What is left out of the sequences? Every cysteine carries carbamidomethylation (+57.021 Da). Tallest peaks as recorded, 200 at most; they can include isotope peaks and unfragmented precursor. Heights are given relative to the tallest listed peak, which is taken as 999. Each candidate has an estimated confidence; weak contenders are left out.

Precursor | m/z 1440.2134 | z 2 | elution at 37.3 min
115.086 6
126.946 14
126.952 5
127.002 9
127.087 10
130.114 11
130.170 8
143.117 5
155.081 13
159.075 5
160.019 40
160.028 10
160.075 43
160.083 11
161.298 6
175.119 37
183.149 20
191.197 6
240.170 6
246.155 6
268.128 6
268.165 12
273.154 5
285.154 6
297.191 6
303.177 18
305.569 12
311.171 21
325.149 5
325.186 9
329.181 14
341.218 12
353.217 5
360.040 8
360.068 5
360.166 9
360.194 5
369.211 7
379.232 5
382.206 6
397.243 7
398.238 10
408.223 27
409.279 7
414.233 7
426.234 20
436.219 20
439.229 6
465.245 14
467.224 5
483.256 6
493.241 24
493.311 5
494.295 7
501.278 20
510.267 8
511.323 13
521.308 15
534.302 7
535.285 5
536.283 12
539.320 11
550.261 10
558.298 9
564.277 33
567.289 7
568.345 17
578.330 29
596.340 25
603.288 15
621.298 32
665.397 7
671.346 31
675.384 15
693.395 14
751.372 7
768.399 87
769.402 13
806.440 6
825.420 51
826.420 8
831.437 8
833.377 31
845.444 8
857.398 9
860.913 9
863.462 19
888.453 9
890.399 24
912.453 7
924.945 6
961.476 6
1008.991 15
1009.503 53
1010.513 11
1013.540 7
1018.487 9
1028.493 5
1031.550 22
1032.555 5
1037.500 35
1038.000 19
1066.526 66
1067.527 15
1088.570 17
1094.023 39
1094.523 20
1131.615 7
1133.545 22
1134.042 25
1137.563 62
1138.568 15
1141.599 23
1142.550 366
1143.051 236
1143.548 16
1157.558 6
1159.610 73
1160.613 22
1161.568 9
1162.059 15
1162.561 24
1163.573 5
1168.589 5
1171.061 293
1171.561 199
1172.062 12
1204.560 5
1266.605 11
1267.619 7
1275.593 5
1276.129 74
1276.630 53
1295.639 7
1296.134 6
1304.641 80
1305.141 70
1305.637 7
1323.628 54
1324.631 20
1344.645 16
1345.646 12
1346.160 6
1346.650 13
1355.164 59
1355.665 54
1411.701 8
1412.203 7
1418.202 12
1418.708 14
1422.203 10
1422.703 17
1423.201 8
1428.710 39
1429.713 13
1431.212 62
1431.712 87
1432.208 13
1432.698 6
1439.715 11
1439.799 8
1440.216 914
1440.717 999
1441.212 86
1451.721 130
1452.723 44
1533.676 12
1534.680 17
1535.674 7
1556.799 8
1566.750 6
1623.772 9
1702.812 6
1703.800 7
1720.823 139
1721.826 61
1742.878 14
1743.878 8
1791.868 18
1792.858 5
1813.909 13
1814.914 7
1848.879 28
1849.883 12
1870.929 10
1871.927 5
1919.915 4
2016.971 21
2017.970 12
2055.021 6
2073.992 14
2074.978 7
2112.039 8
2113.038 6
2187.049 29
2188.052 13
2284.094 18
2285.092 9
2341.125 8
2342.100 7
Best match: GLTGPIGPP[Oxidation]GPAGAPGDKGEAGPSGPP[Oxidation]GPTGAR (strong)
Modified residues: oxidation on P9 and oxidation on P27
Elemental formula: C123H195N37O43
Calculated monoisotopic mass: 2878.4209 Da
Mass error: -3.0 ppm
Bond coverage: 31 of 32
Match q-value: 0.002
Protein match: Collagen alpha-1(I) chain (Col1a1, P11087)
Order taken from the database: P29-T30
Assignments: 175.119 y1, 246.155 y2, 303.177 y3, 501.278 y5, 558.298 y6, 671.346 y7, 768.399 y8, 825.420 y9, 912.453 y10, 1009.503 y11, 1066.526 y12, 1137.563 y13, 1266.605 y14, 1323.628 y15, 1451.721 y16, 1566.750 y17, 1623.772 y18, 1720.823 y19, 860.913 y19(2+), 1791.868 y20, 1848.879 y21, 924.945 y21(2+), 1919.915 y22, 2016.971 y23, 1008.991 y23(2+), 2073.992 y24, 1037.500 y24(2+), 2187.049 y25, 1094.023 y25(2+), 2284.094 y26, 1142.550 y26(2+), 2341.125 y27, 1171.061 y27(2+), 1276.129 y29(2+), 1304.641 y30(2+), 1355.164 y31(2+), 1411.701 y32(2+), 329.181 b4, 426.234 b5, 539.320 b6, 596.340 b7, 693.395 b8, 806.440 b9, 863.462 b10, 1031.550 b12, 1088.570 b13, 1159.610 b14, 1428.710 b17, 1556.799 b18, 1742.878 b20, 1813.909 b21, 1870.929 b22, 2055.021 b24, 2112.039 b25, 1161.568 b27(2+), 751.372 y8-17, 1702.812 y19-18, 1703.800 y19-17, 1028.493 y24-18(2+), 1133.545 y26-18(2+), 1162.059 y27-18(2+), 1295.639 y30-18(2+), 1346.650 y31-17(2+), 311.171 b4-18, 408.223 b5-18, 521.308 b6-18, 578.330 b7-18, 675.384 b8-18, 845.444 b10-18, 1013.540 b12-18, 1141.599 b14-18, 1344.645 b32-17(2+), 143.117 a2, 398.238 a5, 511.323 a6, 568.345 a7, 665.397 a8, 1131.615 a14, 1431.212 prec-18(2+), 1440.216 prec(2+), 127.087 int(GP-28), 155.081 int(GP), 159.075 int(TG), 268.128 int(GPP[Oxidation]), 268.165 int(GPI), 325.149 int(GPP[Oxidation]G), 325.186 int(GPIG), 369.211 int(LTGP), 436.219 int(PP[Oxidation]GPA), 467.224 int(P[Oxidation]GPAGA), 493.241 int(PP[Oxidation]GPAG), 535.285 int(PIGPP[Oxidation]G), 769.402 y8 13C, 826.420 y9 13C, 1010.513 y11 13C, 1032.555 b12 13C, 1038.000 y24(2+) 13C, 1067.527 y12 13C, 1094.523 y25(2+) 13C, 1134.042 y26-18(2+) 13C, 1138.568 y13 13C, 1143.051 y26(2+) 13C, 1143.548 y26(2+) 13C2, 1160.613 b14 13C, 1162.561 y27-18(2+) 13C, 1171.561 y27(2+) 13C, 1172.062 y27(2+) 13C2, 1267.619 y14 13C, 1276.630 y29(2+) 13C, 1296.134 y30-18(2+) 13C, 1305.141 y30(2+) 13C, 1305.637 y30(2+) 13C2, 1324.631 y15 13C, 1355.665 y31(2+) 13C, 1412.203 y32(2+) 13C, 1429.713 b17 13C, 1431.712 prec-18(2+) 13C, 1432.208 prec-18(2+) 13C2, 1432.698 prec-18(2+) 13C3, 1440.717 prec(2+) 13C, 1441.212 prec(2+) 13C2, 1452.723 y16 13C, 1721.826 y19 13C, 1743.878 b20 13C, 1792.858 y20 13C, 1814.914 b21 13C, 1849.883 y21 13C, 1871.927 b22 13C, 2017.970 y23 13C, 2074.978 y24 13C, 2113.038 b25 13C, 2188.052 y25 13C, 2285.092 y26 13C

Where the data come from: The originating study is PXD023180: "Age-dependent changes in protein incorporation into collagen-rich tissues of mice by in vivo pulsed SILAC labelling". The biological source of the sample is Mus musculus. Sample details: treatment: pulsed SILAC heavy lysine diet. Proteins were proteolysed with trypsin. How were the ions fragmented? By HCD.